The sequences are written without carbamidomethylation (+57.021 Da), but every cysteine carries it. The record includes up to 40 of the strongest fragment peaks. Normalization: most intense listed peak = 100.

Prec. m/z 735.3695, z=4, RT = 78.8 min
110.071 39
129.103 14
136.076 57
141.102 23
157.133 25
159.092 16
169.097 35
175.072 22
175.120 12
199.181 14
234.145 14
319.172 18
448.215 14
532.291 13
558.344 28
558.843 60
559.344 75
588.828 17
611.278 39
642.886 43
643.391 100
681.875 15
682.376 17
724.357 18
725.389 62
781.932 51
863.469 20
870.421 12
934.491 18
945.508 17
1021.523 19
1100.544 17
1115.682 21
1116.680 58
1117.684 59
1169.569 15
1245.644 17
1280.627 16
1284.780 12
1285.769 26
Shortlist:
1) SSQSLVHSDGNTYLSWLQQRPGQPPR: fairly high, 90%
PTMs: none
Monoisotopic mass: 2937.4482 Da
Matched intensity: 31%
Bonds covered: 9 of 25
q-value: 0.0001
Neutral mass: 2937.449 Da
Order not shown by the fragments: Q3-H7, S8-T12, Q18-P25
Fragment annotation:
m/z 175.12: y1
m/z 532.29: y9(2+)
m/z 588.83: y10(2+)
m/z 681.88: y11(2+)
m/z 725.39: y12(2+)
m/z 781.93: y13(2+)
m/z 863.47: y14(2+)
m/z 1100.54: y19(2+)
m/z 175.07: b2
m/z 110.07: immonium H
m/z 136.08: immonium Y
m/z 159.09: immonium W
m/z 682.38: y11(2+)+i

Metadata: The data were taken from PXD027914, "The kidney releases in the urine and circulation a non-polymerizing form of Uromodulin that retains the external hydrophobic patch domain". The biological source of the sample is Homo sapiens. Immunoprecipitation with anti-THP+EHP antibody; urea denaturation, TCEP reduction, chloroacetamide alkylation, PNGase F deglycosylation, trypsin/LysC or chymotrypsin digestion, C18 cleanup; Orbitrap Fusion Lumos (CID or EThcD) or Exploris 480 with FAIMS. Experimental condition: material: urine; method: Orbitrap Exploris 480, FAIMS 3 compensation voltages, 180 min gradient. The proteins underwent trypsin digestion. Ion dissociation was performed by HCD.